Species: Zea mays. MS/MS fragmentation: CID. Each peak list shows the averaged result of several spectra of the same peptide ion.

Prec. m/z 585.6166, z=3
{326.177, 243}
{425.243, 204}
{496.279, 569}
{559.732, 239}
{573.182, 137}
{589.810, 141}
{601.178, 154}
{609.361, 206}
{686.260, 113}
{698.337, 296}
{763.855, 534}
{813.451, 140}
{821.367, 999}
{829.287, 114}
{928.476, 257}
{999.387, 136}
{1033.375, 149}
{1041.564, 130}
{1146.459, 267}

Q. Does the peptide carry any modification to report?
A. Yes. Modification entry: carbamidomethylation on C5.

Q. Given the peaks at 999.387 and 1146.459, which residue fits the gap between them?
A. gap=147.072; residue=phenylalanine (F); residue mass=147.068

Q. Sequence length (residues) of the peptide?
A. Residues: 16.

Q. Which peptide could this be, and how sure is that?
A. IDMGC(+57.02)HIDGFIAVVAH
Confidence: near certain

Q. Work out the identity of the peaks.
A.
326.177 → y3
425.243 → y4
496.279 → y5
589.810 → y11++
609.361 → y6
698.337 → y13++
763.855 → y14++
813.451 → y8
821.367 → y15++
928.476 → y9
999.387 → b9
1041.564 → y10
1146.459 → b10

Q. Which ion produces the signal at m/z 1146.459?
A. At m/z 1146.459: b10, corresponding to the first 10 residues (IDMGCHIDGF), charge 1+.